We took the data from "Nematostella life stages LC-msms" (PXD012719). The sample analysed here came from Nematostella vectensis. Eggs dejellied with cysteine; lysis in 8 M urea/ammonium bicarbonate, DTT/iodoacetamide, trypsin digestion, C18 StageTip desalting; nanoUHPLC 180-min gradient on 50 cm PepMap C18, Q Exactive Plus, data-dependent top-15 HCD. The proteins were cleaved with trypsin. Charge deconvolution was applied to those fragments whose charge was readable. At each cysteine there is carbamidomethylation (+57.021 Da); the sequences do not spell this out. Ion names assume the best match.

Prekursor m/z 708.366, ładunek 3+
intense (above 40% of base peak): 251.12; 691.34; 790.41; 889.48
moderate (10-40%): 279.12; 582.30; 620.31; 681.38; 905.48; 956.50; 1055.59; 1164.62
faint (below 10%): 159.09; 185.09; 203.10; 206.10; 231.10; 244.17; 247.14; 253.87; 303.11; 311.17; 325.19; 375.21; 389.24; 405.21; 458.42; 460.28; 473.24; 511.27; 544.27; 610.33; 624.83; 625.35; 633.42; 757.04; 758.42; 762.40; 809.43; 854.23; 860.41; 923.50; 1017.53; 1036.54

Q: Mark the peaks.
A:
389.24,y(3)
460.28,y(4)
620.31,y(5)
691.34,y(6)
790.41,y(7)
889.48,y(8)
1036.54,y(9)
1164.62,y(11)
279.12,b(2)
860.41,b(8)
251.12,a(2)
247.14,internal FV
303.11,internal ACA
325.19,internal PGLG
511.27,internal PGLGW
582.30,internal PGLGWA
159.09,imm(W)

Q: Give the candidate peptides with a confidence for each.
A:
1. MFPGLGWAVGAFVVACALEK: very strong, 99%

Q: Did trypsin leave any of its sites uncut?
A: Count: 0.

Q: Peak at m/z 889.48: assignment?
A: The ion at m/z 889.48 is y(8), corresponding to the last 8 residues (VVACALEK), charge 1+.

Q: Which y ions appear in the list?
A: y3, y4, y5, y6, y7, y8, y9 and y11.